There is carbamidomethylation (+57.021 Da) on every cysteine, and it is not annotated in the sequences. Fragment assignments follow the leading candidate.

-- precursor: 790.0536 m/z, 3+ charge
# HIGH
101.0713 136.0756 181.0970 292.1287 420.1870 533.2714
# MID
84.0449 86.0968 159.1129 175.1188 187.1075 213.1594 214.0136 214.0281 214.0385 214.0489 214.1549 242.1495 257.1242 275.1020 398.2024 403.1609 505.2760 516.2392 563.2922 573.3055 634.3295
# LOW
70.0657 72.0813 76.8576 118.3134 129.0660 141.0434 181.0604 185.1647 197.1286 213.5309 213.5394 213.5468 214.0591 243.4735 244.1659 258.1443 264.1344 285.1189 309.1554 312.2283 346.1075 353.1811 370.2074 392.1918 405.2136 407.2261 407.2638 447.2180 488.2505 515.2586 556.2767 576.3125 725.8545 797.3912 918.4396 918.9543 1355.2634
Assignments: 175.1188: y1, 563.2922: y4, 634.3295: y5, 797.3912: y6, 918.4396: y15++, 292.1287: b2, 420.1870: b3, 533.2714: b4, 309.1554: y5-NH3++, 275.1020: b2-NH3, 403.1609: b3-NH3, 515.2586: b4-H2O, 516.2392: b4-NH3, 264.1344: a2, 392.1918: a3, 505.2760: a4, 159.1129: internal-VS-CO, 187.1075: internal-VS, 197.1286: internal-PV, 214.1549: internal-QL-CO, 242.1495: internal-QL, 257.1242: internal-QQ, 370.2074: internal-QQL, 70.0657: imm(P), 72.0813: imm(V), 84.0449: imm(E-H2O), 86.0968: imm(L/I), 101.0713: imm(Q), 136.0756: imm(Y)
Candidate: YQQLPCNRPVSEVYAPYQR
Probability correct: 0.90
Modifications: only the fixed ones
Formula: C105H158N30O31S
Calculated mass: 2367.1430 Da
Error: -1.7 ppm
Share of listed intensity explained: 73%
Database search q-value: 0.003
Organism: Cryptococcus neoformans
Specificity: one end was not made by the enzyme
Residues whose order the peaks leave open: Y1-Q2, P5-V13, P16-Q18

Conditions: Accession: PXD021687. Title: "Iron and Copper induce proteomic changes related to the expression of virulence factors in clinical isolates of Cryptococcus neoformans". This sample is of Cryptococcus neoformans VNI origin. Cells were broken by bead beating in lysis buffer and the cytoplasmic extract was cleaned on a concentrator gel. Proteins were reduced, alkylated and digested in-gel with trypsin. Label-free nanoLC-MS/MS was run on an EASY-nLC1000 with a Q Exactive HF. Conditions of this sample: strain: clinical isolate 2807 (VNI); material: cytoplasmic protein extract of yeast cells; medium: minimal medium. Digestion enzyme: trypsin. The instrument was Q Exactive HF.